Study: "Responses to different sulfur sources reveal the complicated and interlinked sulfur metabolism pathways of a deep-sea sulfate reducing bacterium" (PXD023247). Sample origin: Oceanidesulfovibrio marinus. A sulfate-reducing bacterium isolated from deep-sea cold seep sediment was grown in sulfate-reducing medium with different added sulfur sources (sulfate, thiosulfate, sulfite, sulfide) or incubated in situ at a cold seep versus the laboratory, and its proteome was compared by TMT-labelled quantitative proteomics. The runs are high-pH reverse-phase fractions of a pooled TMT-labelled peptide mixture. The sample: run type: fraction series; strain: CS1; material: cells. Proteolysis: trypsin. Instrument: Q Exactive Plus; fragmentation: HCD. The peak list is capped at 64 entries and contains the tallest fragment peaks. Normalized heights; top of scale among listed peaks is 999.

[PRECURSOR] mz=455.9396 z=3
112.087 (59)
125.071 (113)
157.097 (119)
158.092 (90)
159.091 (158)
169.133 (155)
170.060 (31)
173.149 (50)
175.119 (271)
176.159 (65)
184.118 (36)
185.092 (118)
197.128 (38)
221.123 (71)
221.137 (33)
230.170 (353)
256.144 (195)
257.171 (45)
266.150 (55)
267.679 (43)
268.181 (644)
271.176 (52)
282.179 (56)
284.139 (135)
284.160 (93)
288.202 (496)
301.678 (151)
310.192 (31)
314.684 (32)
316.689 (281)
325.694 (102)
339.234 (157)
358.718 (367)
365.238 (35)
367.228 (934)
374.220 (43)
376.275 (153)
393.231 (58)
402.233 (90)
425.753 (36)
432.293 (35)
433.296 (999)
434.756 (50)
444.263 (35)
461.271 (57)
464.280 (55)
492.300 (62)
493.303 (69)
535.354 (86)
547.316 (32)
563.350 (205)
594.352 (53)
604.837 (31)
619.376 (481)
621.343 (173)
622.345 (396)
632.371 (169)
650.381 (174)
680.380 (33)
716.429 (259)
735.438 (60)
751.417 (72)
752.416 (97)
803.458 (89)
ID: [TMT6plex]-HPVSPWGK[TMT6plex] (prob. 99%)
Mods: a TMT 6/10/11-plex tag on the N-terminus and a TMT 6/10/11-plex tag on K8
Calculated mass: 1364.7971 Da
Precursor mass error: -0.1 ppm
Matched intensity: 65%
Bond coverage: 7 of 7
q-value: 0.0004
Organism: Oceanidesulfovibrio marinus
Explained peaks: int SP-CO at 157.10; immonium W at 159.09; int PV-CO at 169.13; b1++ at 184.12; int SP at 185.09; int PV at 197.13; whole tag at 230.17; int PW-CO at 256.14; int PVS-H2O at 266.15; b3++ at 282.18; int PW at 284.14; int PVS at 284.16; y3-NH3++ at 301.68; y3++ at 310.19; b4-H2O++ at 316.69; b4++ at 325.69; a1+ at 339.23; y4++ at 358.72; b1+ at 367.23; b5++ at 374.22; y1+ at 376.28; y5-H2O++ at 393.23; y5++ at 402.23; y2+ at 433.30; b2+ at 464.28; a3+ at 535.35; b3+ at 563.35; y3+ at 619.38; b4-H2O+ at 632.37; b4+ at 650.38; y4+ at 716.43; y5+ at 803.46